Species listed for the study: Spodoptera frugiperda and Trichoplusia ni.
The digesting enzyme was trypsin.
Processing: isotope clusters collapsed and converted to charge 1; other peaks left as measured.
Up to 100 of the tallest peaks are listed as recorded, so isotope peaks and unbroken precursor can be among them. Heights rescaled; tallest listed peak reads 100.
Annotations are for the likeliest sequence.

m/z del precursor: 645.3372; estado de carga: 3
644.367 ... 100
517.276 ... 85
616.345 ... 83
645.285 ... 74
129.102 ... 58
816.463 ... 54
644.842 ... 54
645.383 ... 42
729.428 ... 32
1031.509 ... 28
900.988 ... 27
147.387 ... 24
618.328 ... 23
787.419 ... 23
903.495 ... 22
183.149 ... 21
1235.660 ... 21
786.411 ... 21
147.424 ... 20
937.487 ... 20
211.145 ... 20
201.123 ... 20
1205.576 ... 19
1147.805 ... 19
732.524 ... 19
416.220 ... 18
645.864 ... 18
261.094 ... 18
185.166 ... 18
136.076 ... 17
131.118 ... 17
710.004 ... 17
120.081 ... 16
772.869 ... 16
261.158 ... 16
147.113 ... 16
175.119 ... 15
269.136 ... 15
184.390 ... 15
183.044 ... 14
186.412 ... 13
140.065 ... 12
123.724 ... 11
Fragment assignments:
y1 +R 175.119
y4 +NLD 517.276
y5 +V 616.345
y6 +L 729.428
y7 +S 816.463
y8 +S 903.495
b6 618.328
b10 1031.509
b12 +SS 1205.576
int SL 201.123
imm F 120.081
Leading candidate: KSPSAFLGENSSLVNLDR
Confidence: 90%
Lower-ranked matches: nothing close
Modified residues: none | Molecular formula: C83H136N24O29 | Backbone bonds with an ion: 7 of 17 | Residues the ladder does not order: K1-F6, L7-N10, N15-D17